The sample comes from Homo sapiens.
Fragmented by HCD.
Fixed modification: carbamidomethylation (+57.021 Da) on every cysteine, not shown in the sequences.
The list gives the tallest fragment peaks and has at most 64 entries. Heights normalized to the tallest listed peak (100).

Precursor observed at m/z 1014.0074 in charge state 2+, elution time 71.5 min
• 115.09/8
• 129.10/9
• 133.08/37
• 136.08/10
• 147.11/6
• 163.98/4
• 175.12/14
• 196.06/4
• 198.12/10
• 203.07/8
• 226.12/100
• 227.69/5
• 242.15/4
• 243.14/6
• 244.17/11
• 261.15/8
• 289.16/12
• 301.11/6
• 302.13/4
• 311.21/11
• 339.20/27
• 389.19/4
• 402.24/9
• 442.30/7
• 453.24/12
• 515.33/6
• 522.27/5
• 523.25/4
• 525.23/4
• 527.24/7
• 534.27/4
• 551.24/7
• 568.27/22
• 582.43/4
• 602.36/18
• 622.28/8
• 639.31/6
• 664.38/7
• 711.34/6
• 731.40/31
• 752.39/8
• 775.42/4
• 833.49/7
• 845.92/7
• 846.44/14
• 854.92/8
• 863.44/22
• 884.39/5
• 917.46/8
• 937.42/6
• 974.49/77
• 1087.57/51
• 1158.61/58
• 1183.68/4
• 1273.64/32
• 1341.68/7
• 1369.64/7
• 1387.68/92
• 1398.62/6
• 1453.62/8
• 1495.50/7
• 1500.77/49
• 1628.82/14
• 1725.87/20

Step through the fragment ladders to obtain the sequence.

The precursor at m/z 1014.0074, charge 2+, has a neutral mass of 2026.000 Da.

The y ions, taken from the C-terminus, build up from water plus a proton (19.018):
y1 175.12: +156.10 = R
y2 289.16: +114.04 = N
y3 402.24: +113.08 = L/I
y4 515.33: +113.09 = L/I
y5 602.36: +87.03 = S
y6 731.40: +129.04 = E
y7 846.44: +115.04 = D
y8 917.46: +71.02 = A
y9 974.49: +57.03 = G
y10 1087.57: +113.08 = L/I
y11 1158.61: +71.04 = A
y12 1273.64: +115.03 = D
y13 1387.68: +114.04 = N
y14 1500.77: +113.09 = L/I
y15 1628.82: +128.05 = Q
y16 1725.87: +97.05 = P
Last y -> MH+ (whole peptide): 301.14 = an unresolved gap

The b series is read from the N-terminus and starts from a proton (1.007):
b2 203.07: +202.06 = possibly A + M, or D + S
b3 302.13: +99.06 = V
b5 527.24: +225.11 = possibly P + Q

Sequence with mass gaps: [gap 202.06]VPQLNDALGADESLLNR. Read L as L or I.

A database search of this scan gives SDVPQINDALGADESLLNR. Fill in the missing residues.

202.06 Da is SD, whose residues add up to 202.059.
Total: 2025.997 Da calculated, 2026.000 Da from the precursor.

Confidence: almost certain
Annotation: 226.12 internal PQ; 1387.68 y13; 974.49 y9; 1158.61 y11; 1087.57 y10; 1500.77 y14; 1273.64 y12; 731.40 y6; 339.20 internal PQI; 863.44 y16²⁺; 568.27 internal PQIND; 1725.87 y16; 602.36 y5; 846.44 y7; 175.12 y1; 1628.82 y15; 289.16 y2; 453.24 internal PQIN; 198.12 internal PQ-CO; 402.24 y3; 917.46 y8; 854.92 y16-NH3²⁺; 203.07 b2; 527.24 b5; 639.31 internal PQINDA; 515.33 y4; 301.11 internal NDA; 302.13 b3; 242.15 internal QI